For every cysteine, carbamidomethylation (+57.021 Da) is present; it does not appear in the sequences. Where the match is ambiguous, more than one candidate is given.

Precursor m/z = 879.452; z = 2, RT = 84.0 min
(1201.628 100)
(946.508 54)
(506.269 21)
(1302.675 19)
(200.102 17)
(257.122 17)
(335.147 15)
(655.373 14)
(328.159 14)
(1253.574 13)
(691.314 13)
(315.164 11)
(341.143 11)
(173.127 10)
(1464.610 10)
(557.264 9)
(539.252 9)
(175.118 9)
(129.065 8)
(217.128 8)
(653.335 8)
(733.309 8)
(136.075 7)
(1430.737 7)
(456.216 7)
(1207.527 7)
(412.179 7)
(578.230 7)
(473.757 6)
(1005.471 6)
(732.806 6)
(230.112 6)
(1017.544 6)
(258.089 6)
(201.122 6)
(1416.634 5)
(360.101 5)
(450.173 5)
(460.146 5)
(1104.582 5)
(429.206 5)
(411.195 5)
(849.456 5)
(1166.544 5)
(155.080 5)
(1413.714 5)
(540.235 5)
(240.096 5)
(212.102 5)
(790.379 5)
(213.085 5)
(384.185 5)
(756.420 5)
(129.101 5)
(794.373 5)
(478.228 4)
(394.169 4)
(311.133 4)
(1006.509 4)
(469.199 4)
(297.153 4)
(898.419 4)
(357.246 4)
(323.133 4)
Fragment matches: [(175.118, "y1 +R"), (506.269, "y4 +PYA"), (653.335, "y5 +F"), (849.456, "y7 +PV"), (946.508, "y8 +P"), (473.757, "y8²⁺"), (1017.544, "y9 +A"), (1104.582, "y10 +S"), (1201.628, "y11 +P"), (1302.675, "y12 +T"), (1430.737, "y13 +Q"), (129.065, "b2 +AG"), (200.102, "b3 +A"), (328.159, "b4 +Q"), (456.216, "b5 +Q"), (557.264, "b6 +T"), (1413.714, "y13-NH3"), (311.133, "b4-NH3"), (539.252, "b6-H2O"), (540.235, "b6-NH3"), (794.373, "b9-H2O"), (212.102, "internal QT-H2O"), (230.112, "internal QT"), (257.122, "internal QQ"), (429.206, "internal AQQT"), (136.075, "imm. Y")]
Best hit: AGAQQTPSAPPVFPYAR
Estimated probability: 99%
Formula: C80H120N22O23 | Theoretical neutral mass: 1756.8897 Da | Share of listed intensity explained: 59% | Bond coverage: 12 of 16 | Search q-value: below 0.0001

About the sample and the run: Sampled organism(s): Sparus aurata. Sample conditions: material: skin mucus; treatment: hypoxia. The protein sample was treated with trypsin for digestion. For these measurements the instrument was Q Exactive.